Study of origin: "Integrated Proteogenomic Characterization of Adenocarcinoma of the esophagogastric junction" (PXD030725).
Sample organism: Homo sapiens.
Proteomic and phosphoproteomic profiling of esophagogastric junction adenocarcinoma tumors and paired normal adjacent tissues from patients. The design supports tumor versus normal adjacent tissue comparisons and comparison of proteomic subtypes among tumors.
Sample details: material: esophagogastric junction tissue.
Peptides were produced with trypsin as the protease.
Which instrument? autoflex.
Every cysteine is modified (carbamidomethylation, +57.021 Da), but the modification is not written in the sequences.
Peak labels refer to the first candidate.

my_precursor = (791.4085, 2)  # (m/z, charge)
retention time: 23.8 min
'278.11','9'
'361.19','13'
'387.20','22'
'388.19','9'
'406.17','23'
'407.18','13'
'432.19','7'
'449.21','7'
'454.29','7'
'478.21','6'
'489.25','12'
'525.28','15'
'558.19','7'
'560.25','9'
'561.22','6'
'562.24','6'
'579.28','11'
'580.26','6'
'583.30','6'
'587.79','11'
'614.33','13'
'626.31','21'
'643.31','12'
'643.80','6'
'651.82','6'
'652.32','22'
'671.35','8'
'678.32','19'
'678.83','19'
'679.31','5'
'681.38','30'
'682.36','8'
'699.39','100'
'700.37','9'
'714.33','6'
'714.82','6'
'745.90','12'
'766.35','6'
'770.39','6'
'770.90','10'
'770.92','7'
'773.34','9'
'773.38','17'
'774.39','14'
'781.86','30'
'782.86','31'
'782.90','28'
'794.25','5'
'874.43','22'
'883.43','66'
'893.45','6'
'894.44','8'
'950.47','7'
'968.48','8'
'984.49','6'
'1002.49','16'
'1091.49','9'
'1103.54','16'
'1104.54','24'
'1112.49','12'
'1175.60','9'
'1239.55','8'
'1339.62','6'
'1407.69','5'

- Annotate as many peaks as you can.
  387.20 -> y3; 454.29 -> b4; 525.28 -> y4-H2O; 583.30 -> y5-NH3; 614.33 -> b5; 671.35 -> b6; 678.32 -> y12^2; 681.38 -> y6-H2O; 682.36 -> y6-NH3; 699.39 -> y6; 782.90 -> prec-NH3^2; 883.43 -> b8; 893.45 -> y8-H2O; 894.44 -> y8-NH3; 950.47 -> y9-H2O; 968.48 -> y9; 1239.55 -> y11-NH3; 1407.69 -> b13

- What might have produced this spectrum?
  1. IIVQCGPDVGRPDR (confident)

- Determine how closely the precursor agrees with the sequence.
  m/z calculated: 791.4119. Resulting error: -4.3 ppm.

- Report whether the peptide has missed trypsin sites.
  Zero missed sites.